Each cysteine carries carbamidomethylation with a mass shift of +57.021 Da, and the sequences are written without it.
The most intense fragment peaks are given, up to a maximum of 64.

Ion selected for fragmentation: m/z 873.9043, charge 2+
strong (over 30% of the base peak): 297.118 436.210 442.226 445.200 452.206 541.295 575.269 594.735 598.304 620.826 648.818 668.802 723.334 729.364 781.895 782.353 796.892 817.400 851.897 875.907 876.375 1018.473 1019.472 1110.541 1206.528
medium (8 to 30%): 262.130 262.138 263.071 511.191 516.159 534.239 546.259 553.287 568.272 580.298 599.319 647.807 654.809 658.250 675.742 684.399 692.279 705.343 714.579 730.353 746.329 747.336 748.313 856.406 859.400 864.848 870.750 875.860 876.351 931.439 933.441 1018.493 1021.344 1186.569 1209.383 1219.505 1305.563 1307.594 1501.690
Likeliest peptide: ALAGEVGMSNELDDVAR
Certainty: 90%
Mods: none
Molecular formula: C71H119N21O28S
Calculated mass: 1745.8254 Da
Matched intensity: 24%
Bond coverage: 9 of 16
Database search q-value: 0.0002
Order not fixed by the main ion series: A1-A3, G4-E5, E11-L12, D13-V15, A16-R17
Ions assigned: {"442.226": "b5", "541.295": "b6", "575.269": "y5", "580.298": "b7-H2O", "598.304": "b7", "729.364": "b8", "746.329": "y14 2+", "817.400": "y7", "931.439": "y8", "1018.473": "y9", "1206.528": "y11", "1501.690": "b15"}

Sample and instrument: Experimental condition: organism: Macaca fascicularis; material: sperm. Cleavage enzyme: trypsin. Measurements were performed with timsTOF Pro as the instrument.